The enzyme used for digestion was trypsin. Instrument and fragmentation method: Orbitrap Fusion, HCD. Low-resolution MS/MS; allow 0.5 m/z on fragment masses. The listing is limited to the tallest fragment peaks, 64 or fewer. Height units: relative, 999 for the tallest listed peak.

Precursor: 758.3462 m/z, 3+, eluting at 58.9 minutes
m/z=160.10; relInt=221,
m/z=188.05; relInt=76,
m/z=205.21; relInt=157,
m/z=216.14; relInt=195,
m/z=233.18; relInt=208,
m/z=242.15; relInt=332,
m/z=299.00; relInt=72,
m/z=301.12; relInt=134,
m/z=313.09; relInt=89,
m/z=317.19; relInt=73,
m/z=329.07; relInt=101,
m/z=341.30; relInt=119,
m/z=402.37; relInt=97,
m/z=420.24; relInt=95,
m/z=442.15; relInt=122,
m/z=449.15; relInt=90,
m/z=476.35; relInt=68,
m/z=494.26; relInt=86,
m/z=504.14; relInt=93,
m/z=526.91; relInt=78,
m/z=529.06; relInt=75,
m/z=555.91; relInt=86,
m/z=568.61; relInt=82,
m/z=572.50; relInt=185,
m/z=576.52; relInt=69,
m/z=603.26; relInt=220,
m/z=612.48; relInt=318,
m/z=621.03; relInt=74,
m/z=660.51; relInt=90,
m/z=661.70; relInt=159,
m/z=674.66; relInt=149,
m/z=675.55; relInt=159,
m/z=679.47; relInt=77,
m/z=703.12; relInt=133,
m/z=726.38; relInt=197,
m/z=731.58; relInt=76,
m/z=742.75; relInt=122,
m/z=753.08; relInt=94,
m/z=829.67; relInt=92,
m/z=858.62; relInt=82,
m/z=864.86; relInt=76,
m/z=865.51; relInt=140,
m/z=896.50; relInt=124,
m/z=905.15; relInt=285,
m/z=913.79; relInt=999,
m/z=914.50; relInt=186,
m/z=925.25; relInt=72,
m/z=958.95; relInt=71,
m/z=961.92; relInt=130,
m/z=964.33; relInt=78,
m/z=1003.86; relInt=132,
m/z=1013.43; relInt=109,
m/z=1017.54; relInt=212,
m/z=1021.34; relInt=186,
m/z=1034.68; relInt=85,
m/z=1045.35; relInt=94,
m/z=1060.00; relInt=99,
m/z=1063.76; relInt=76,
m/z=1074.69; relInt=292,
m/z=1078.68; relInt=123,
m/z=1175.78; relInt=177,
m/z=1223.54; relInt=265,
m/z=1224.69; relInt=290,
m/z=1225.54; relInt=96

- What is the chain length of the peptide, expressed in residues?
  19 residues.

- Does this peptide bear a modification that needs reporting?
  No reportable modification.

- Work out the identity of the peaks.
  494.26 y(4), 896.50 y(7) +MRD, 1223.54 y(10) +PTE, 612.48 y(10)²⁺, 661.70 y(11)²⁺ +V, 726.38 y(12)²⁺ +E, 864.86 y(14)²⁺ +NY, 913.79 y(15)²⁺ +P, 1021.34 y(17)²⁺ +NT, 233.18 b(2) +MT, 205.21 a(2), 420.24 a(4), 329.07 b(3)-H2O or y(3)-H2O

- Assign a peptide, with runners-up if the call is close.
  MTNTPNYEVPTEMRDFAEK
P(correct): 0.99

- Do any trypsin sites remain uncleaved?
  The missed-cleavage count is 1, with no cut after R14.

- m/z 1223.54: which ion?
  You are looking at y(10) at m/z 1223.54, which corresponds to the last 10 residues (PTEMRDFAEK), charge 1+.

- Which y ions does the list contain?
  y4, y7, y10, y11, y12, y14, y15 and y17.